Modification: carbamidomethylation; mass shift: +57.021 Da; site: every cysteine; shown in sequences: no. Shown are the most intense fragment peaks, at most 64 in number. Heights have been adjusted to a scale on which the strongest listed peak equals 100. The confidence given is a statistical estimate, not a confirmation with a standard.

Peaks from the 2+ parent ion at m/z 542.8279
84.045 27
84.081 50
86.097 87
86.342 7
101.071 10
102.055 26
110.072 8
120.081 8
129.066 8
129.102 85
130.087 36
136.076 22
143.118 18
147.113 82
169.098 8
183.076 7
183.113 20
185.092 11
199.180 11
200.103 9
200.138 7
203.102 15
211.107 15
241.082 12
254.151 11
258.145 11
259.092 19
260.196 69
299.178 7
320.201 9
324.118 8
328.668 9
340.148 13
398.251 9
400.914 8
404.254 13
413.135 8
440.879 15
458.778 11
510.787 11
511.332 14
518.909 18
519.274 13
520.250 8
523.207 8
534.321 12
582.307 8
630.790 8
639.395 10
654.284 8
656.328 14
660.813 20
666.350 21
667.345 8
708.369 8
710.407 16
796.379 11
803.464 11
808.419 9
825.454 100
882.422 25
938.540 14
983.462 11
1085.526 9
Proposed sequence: RVAALQADLK [high]
Modifications: none
Chemical formula: C47H85N15O14
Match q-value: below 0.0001
From protein: Alanine--tRNA ligase (alaS, A0ABN3ZBS1)
Location: 733-742
Organism: Bacillus atrophaeus
Residues the ladder does not order: R1-A4, A7-D8
Matched peaks: {"immonium Q-NH3": 84.05, "immonium K-NH3": 84.08, "immonium L/I": 86.10, "immonium Q": 101.07, "y1-H2O": 129.10, "y1-NH3": 130.09, "y1": 147.11, "y2": 260.20, "b6^2": 320.20, "b4": 398.25, "b5": 511.33, "b6": 639.40, "b8-NH3": 808.42, "b8": 825.45, "b9": 938.54}

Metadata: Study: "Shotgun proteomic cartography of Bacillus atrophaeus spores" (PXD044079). Sampled organism(s): Bacillus atrophaeus ATCC 9372. Conditions of this sample: strain: ATCC 9372; material: spores; extract: SDS-PAGE single band, trypsin digest. For digestion, trypsin was used. The measurements were made on Q Exactive HF.